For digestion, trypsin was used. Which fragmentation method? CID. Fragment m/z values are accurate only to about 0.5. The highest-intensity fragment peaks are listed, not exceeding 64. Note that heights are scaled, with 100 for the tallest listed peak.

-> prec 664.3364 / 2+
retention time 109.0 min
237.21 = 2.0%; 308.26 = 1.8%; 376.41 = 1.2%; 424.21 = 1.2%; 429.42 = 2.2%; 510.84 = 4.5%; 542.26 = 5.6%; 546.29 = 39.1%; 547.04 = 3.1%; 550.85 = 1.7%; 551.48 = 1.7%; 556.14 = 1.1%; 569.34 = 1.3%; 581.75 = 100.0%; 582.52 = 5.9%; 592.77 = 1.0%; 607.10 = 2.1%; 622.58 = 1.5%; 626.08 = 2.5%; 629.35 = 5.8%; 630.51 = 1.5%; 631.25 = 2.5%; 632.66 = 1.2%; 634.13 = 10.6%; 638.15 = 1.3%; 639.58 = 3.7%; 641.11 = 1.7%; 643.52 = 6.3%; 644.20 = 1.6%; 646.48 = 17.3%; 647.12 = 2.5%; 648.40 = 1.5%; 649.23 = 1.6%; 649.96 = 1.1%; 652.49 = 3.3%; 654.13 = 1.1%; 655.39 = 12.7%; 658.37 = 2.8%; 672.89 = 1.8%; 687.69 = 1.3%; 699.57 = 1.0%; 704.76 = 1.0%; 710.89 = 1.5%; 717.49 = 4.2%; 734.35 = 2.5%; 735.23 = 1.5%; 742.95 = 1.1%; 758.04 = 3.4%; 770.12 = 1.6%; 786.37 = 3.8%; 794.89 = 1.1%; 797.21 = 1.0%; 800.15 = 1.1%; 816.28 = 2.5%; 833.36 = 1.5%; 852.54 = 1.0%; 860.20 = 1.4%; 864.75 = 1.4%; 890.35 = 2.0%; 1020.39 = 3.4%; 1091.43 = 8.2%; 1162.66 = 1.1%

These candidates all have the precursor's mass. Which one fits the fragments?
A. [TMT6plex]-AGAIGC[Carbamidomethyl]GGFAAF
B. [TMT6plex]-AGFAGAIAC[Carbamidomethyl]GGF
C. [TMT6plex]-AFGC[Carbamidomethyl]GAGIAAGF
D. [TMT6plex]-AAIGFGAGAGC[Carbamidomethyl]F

A, i.e. [TMT6plex]-AGAIGC[Carbamidomethyl]GGFAAF.

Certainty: 0.99
Ion assignments: {"237.21": "y2", "542.26": "b4", "655.39": "p-18(2+)", "786.37": "y8", "816.28": "b7", "1020.39": "b9", "1091.43": "b10"}